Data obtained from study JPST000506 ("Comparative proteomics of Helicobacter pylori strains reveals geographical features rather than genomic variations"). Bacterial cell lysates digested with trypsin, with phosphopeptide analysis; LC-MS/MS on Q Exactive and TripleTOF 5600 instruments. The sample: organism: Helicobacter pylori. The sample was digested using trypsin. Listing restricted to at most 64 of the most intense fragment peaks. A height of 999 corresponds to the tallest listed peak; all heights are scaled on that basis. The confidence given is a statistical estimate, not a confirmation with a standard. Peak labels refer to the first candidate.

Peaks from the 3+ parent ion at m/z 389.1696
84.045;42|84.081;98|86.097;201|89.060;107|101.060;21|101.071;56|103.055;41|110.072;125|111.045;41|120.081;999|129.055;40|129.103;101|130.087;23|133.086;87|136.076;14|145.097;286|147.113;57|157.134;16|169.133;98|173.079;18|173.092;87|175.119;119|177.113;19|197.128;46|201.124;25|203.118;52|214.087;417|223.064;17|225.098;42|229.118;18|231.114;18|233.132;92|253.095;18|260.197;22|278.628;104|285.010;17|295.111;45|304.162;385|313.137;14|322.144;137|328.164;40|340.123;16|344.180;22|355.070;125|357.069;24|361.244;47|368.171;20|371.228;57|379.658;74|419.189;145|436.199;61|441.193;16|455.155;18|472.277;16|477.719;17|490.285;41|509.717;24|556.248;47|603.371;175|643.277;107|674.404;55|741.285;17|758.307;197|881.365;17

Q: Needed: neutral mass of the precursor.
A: Neutral mass = 3 × (m/z − 1.00728) = 1164.487 Da.

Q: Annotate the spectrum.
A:
84.045 → imm E-H2O
86.097 → imm L/I
110.072 → imm H
120.081 → imm F
175.119 → y1
201.124 → internal-ID-CO
225.098 → internal-SH
229.118 → internal-ID
231.114 → b2-CH4SO
253.095 → internal-HD
278.628 → y4^2
295.111 → b2
304.162 → y2
313.137 → y5-H2O^2
322.144 → y5^2
340.123 → internal-DSH
379.658 → y6^2
419.189 → y3
436.199 → y7^2
455.155 → internal-DSHD
477.719 → y8-CH4SO^2
509.717 → y8^2
556.248 → y4
643.277 → y5
741.285 → y6-NH3
758.307 → y6

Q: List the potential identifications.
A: FM(+15.99)IDSHDER (very high)

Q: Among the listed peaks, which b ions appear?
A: b2.

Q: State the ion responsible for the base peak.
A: Assignment for m/z 120.081: imm F, i.e. the immonium ion of phenylalanine.

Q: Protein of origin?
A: Fumarate reductase iron-sulfur subunit (frdB, O06914, Helicobacter pylori), residues 185 to 193.

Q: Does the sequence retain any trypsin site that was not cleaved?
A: Count: 0.